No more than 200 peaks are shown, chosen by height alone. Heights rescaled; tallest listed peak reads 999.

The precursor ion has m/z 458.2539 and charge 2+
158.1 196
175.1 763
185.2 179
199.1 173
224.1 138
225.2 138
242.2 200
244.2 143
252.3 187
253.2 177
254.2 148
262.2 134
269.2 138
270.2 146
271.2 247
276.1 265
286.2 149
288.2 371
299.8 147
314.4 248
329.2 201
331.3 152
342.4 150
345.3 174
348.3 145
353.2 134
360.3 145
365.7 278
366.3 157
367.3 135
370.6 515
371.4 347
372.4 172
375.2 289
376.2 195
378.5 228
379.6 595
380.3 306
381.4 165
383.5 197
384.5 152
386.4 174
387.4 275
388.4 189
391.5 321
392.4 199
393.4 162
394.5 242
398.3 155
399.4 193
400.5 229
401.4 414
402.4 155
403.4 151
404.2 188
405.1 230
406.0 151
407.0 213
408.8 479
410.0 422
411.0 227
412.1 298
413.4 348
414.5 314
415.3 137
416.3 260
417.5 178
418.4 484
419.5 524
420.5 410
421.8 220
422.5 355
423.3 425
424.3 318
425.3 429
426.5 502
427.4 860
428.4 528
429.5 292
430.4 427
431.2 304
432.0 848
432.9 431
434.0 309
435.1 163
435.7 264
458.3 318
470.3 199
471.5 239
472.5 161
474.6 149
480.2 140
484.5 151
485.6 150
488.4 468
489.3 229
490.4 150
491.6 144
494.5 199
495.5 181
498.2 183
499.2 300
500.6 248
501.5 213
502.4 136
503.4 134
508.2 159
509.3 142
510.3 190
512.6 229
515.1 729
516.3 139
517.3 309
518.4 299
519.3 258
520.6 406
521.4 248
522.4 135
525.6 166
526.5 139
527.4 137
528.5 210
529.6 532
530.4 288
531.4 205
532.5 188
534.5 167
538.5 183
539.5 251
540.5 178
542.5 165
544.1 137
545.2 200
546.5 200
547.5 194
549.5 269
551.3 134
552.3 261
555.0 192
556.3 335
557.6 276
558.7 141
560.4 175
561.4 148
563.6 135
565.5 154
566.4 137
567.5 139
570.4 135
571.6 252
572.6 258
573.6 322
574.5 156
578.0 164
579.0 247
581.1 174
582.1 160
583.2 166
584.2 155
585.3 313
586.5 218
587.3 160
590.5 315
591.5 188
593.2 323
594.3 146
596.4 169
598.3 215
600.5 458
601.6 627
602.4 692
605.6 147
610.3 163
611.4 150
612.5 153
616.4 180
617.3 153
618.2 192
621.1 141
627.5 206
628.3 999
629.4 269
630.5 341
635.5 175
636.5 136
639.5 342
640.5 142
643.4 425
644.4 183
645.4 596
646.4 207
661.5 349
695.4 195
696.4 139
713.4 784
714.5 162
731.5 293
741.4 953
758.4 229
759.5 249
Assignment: [Formyl]-RENSLLR
Probability correct: 85%
Chemical formula: C37H66N14O13 | Precursor mass error: -0.1 ppm | Share of listed intensity explained: 11% | Backbone bonds with an ion: 6 of 6 | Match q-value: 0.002
Explained peaks:
175.1	y1+
185.2	b1+
286.2	a2+
288.2	y2+
401.4	y3+
402.4	y3+ iso1
488.4	y4+
602.4	y5+
610.3	b5-H2O+
628.3	b5+
629.4	b5+ iso1
731.5	y6+
741.4	b6+

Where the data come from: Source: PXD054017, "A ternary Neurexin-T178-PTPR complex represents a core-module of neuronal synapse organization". Species listed for the study: Mus musculus and Rattus norvegicus. The sample: material: brain membrane fraction; treatment: affinity purification with anti-RTN4R; method: Orbitrap Elite, CID top10. Digested with trypsin. MS2 resolution: low (0.5 m/z tolerance).